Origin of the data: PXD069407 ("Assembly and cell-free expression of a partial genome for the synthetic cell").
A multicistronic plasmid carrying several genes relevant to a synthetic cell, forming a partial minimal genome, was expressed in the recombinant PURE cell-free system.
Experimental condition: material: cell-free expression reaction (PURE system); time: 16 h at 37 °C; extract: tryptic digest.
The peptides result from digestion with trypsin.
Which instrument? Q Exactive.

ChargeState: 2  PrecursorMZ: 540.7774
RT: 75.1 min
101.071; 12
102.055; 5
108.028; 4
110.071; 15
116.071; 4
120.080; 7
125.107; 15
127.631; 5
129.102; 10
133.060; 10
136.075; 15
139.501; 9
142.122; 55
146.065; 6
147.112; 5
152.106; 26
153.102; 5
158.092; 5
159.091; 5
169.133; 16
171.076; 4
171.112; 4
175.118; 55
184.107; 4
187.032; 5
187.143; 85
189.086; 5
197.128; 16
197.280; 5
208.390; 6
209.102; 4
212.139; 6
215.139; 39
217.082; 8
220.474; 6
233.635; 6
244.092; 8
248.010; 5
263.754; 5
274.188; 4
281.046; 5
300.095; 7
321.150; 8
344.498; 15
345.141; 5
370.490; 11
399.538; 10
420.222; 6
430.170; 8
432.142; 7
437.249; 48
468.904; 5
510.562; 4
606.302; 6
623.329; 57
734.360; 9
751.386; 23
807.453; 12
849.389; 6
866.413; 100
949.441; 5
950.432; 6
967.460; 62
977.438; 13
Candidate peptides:
1) LTDQWYVR: near certain
Mods: none; Elemental formula: C50H73N13O14; Precursor error: +0.2 ppm; Matched intensity: 63%; Bonds covered: 7 of 7; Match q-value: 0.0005; Source protein: Valine--tRNA ligase (valS, Q8XCB3); Residues: 378-385; Cleavage: one end was not made by the enzyme; Order taken from the database: none
Assigned peaks: imm Q 101.071; imm Y 136.075; y1-NH3+ 158.092; imm W 159.091; y1+ 175.118; a2+ 187.143; TD-CO internal 189.086; b2-H2O+ 197.128; b2+ 215.139; TD internal 217.082; DQ internal 244.092; y2+ 274.188; TDQ internal 345.141; y3-NH3+ 420.222; DQW internal 430.170; y3+ 437.249; y4-NH3+ 606.302; y4+ 623.329; y5-NH3+ 734.360; y5+ 751.386; y6-NH3+ 849.389; y6+ 866.413; y7-H2O+ 949.441; y7-NH3+ 950.432; y7+ 967.460